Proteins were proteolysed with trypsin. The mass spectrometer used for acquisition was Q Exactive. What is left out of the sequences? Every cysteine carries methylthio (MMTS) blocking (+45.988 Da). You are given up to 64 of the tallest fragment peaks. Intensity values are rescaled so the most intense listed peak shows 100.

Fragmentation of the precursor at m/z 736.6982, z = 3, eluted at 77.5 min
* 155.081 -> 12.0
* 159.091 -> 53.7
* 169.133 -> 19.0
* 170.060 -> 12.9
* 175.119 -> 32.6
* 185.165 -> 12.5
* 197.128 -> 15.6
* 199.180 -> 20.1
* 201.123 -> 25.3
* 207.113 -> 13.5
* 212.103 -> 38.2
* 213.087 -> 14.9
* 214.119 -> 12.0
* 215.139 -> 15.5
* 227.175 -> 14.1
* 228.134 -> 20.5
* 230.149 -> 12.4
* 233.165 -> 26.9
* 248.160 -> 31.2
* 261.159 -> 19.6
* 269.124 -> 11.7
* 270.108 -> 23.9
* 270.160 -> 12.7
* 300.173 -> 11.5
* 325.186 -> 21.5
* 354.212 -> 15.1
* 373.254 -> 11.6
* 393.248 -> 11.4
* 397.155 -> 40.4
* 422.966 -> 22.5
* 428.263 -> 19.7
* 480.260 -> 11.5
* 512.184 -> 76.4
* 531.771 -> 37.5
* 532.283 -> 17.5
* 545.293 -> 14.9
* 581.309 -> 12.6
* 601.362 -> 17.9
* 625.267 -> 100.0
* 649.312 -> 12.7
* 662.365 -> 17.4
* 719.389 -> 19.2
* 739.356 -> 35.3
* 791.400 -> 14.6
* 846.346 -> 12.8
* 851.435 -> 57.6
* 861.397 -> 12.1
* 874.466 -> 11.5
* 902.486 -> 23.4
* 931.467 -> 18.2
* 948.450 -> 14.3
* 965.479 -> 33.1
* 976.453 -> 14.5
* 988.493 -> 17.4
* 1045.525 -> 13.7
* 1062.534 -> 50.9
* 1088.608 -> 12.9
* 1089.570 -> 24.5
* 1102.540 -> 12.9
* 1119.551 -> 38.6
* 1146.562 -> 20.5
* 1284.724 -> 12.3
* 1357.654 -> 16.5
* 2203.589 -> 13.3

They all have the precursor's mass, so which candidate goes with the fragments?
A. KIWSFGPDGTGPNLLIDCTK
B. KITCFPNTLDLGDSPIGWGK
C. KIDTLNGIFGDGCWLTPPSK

Answer: A
Per candidate, the matched b and y ions number 16 for A, 0 for B and 0 for C.

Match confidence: 99%
Explained peaks: y2 (248.160), y3 (397.155), y4 (512.184), y5 (625.267), y7 (851.435), y8 (965.479), y9 (1062.534), y9²⁺ (531.771), y10 (1119.551), b3 (428.263), b5 (662.365), b6 (719.389), b8 (931.467), b9 (988.493), b11 (1146.562), b13 (1357.654), y2-H2O (230.149), y8-NH3 (948.450), y10-NH3 (1102.540), GP internal (155.081), LL-CO internal (199.180), PN internal (212.103), PD internal (213.087), LL internal (227.175), NL internal (228.134), GPN internal (269.124), GPD internal (270.108), PNL internal (325.186), imm. W (159.091)